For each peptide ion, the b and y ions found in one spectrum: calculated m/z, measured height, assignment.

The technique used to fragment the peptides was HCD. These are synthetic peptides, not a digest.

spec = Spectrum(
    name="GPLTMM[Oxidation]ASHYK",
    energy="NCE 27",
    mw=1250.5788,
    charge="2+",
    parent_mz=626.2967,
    productMz=[147.11,155.08,268.17,310.18,369.21,447.24,492.72,500.25,534.27,549.26,597.79,605.30,752.34,883.38,942.42,984.43,1097.51,1105.48],
    int=[13.6,81.8,36.4,31.8,27.3,13.6,22.7,9.1,18.2,9.1,31.8,22.7,45.5,63.6,9.1,100.0,31.8,9.1],
    assignment=["y_1","b_2","b_3","y_2","b_4","y_3","y_8^2","b_5","y_4","y_9^2","y_10^2","y_5","y_6","y_7","b_9","y_8","y_9","b_10"]
)

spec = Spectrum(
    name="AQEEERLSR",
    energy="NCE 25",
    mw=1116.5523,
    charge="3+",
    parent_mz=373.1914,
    productMz=[175.12,200.10,262.15,266.17,330.69,375.24,395.21,459.74,523.76],
    int=[3.0,11.0,2.0,4.0,18.0,2.0,13.0,100.0,30.0],
    assignment=["y_1","b_2","y_2","y_4^2","y_5^2","y_3","y_6^2","y_7^2","y_8^2"]
)

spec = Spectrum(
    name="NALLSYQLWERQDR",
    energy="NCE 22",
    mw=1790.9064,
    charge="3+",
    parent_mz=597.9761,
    productMz=[175.12,186.09,299.17,412.26,445.22,499.29,501.76,565.79,647.32,662.35,690.84,703.35,747.38,803.92,839.44,889.43,1002.51],
    int=[4.0,23.0,35.0,5.0,1.0,2.0,1.0,3.0,12.0,2.0,67.0,1.0,100.0,67.0,4.0,1.0,1.0],
    assignment=["y_1","b_2","b_3","b_4","y_6^2","b_5","y_7^2","y_8^2","y_9^2","b_6","y_10^2","y_5","y_11^2","y_12^2","y_13^2","y_6","y_7"]
)

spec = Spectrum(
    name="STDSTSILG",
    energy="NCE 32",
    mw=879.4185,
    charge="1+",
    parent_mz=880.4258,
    productMz=[189.09,189.12,304.11,391.15,492.19,579.23,692.31],
    int=[50.0,21.2,100.0,74.2,31.8,40.9,19.7],
    assignment=["b_2","y_2","b_3","b_4","b_5","b_6","b_7"]
)

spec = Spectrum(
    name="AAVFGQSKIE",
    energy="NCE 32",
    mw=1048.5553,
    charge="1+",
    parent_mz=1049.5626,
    productMz=[143.08,148.06,242.15,261.14,389.24,446.24,476.27,574.30,604.33,661.35,789.43,808.42,902.51,907.49,978.53],
    int=[12.0,2.0,100.0,15.0,44.0,26.0,42.0,25.0,10.0,58.0,14.0,24.0,48.0,7.0,3.0],
    assignment=["b_2","y_1","b_3","y_2","y_3","b_5","y_4","b_6","y_5","y_6","b_8","y_7","b_9","y_8","y_9"]
)

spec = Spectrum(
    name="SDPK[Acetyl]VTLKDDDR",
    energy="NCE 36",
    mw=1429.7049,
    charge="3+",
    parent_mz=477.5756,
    productMz=[175.12,203.07,203.09,290.15,324.65,381.19,405.17,431.72,481.25,520.20,566.30,614.83,648.29,672.34,761.38,862.43,961.49,1131.60],
    int=[59.0,37.0,1.0,100.0,9.0,6.0,37.0,5.0,12.0,70.0,24.0,42.0,40.0,3.0,23.0,77.0,63.0,15.0],
    assignment=["y_1","b_2","y_3^2","y_2","y_5^2","y_6^2","y_3","y_7^2","y_8^2","y_4","y_9^2","y_10^2","y_5","y_11^2","y_6","y_7","y_8","y_9"]
)

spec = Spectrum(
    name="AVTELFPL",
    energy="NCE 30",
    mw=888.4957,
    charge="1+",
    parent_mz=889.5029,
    productMz=[171.11,229.15,272.16,376.22,401.20,514.29,661.36],
    int=[12.0,100.0,19.0,44.0,82.0,63.0,15.0],
    assignment=["b_2","y_2","b_3","y_3","b_4","b_5","b_6"]
)